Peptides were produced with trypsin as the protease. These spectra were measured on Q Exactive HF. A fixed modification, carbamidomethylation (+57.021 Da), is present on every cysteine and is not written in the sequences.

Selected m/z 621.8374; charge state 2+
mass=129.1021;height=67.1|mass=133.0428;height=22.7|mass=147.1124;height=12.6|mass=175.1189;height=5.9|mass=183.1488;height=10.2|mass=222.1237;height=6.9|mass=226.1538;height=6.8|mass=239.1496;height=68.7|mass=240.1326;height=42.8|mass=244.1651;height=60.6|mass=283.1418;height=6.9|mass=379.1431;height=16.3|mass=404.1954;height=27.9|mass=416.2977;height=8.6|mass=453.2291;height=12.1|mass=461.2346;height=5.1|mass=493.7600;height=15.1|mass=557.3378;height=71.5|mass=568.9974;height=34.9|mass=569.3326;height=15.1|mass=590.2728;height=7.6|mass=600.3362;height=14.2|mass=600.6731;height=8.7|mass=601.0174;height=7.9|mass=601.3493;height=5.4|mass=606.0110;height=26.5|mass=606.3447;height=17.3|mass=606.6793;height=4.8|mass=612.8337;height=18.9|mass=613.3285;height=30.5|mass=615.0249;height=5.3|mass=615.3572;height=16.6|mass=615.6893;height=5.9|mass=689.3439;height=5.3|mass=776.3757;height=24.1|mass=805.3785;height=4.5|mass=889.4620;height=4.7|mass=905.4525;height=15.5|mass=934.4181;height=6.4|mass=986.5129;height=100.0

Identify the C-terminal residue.
K = lysine.

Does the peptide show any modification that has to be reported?
No, nothing to report.

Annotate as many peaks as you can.
147.1124,y1
461.2346,y4
590.2728,y5
689.3439,y6
776.3757,y7
889.4620,y8
986.5129,y9
493.7600,y9(2+)
129.1021,y1-18
239.1496,b2-18
240.1326,b2-17
612.8337,p-18(2+)
613.3285,p-17(2+)

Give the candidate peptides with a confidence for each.
1) QKPISVEQGEK, near certain

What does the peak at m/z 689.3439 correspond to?
The peak at m/z 689.3439 comes from y6, that is, the last 6 residues (VEQGEK), charge 1+.

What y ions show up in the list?
y1, y4, y5, y6, y7, y8 and y9.